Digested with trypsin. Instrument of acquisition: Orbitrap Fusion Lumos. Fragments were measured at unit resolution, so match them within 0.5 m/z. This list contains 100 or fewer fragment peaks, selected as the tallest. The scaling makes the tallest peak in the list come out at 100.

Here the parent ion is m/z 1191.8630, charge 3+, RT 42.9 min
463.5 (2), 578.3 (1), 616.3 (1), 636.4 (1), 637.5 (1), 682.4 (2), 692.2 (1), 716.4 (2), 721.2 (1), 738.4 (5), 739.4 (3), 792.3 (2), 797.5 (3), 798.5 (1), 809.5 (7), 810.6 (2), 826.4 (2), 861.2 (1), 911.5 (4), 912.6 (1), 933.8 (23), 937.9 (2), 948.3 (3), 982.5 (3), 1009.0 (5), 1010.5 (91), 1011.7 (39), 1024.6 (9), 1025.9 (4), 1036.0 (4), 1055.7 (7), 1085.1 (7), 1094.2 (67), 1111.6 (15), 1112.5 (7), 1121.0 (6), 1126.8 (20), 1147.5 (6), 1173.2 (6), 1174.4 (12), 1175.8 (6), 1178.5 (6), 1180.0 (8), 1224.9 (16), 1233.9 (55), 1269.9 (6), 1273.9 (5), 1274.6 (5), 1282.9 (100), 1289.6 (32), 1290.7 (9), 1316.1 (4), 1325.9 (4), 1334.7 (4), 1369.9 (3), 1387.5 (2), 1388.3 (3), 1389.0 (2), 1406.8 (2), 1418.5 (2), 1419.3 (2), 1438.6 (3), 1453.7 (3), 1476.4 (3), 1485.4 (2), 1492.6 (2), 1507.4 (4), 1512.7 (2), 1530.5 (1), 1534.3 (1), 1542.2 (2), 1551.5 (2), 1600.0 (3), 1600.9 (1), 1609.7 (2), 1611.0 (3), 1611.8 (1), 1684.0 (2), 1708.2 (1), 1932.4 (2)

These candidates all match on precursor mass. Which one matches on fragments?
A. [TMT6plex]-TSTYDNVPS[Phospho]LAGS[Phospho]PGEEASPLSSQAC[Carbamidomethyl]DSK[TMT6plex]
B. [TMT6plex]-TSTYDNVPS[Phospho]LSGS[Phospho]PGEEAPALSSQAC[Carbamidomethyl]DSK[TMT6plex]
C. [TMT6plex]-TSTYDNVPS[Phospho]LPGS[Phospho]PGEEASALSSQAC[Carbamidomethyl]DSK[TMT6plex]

It's C: [TMT6plex]-TSTYDNVPS[Phospho]LPGS[Phospho]PGEEASALSSQAC[Carbamidomethyl]DSK[TMT6plex].

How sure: strong
Fragment assignments: 463.5 = y2 | 738.4 = y4 | 809.5 = y5 | 1024.6 = y7 | 1111.6 = y8 | 1453.7 = y12 | 933.8 = y16 2+ | 1094.2 = y19 2+ | 1282.9 = y22 2+ | 682.4 = b4 | 797.5 = b5 | 911.5 = b6 | 1010.5 = b7 | 1274.6 = b9 | 1085.1 = y19-H2O 2+ | 1289.6 = b10-H3PO4 | 1126.8 = b20-H3PO4 2+ | 1369.9 = b25-H3PO4 2+ | 1507.4 = b27-H3PO4 2+ | 1233.9 = y21 2+ or y22-H3PO4 2+ | 798.5 = b5 iso1 | 810.6 = y5 iso1 | 912.6 = b6 iso1 | 1011.7 = b7 iso1 | 1112.5 = y8 iso1 | 1290.7 = b10-H3PO4 iso1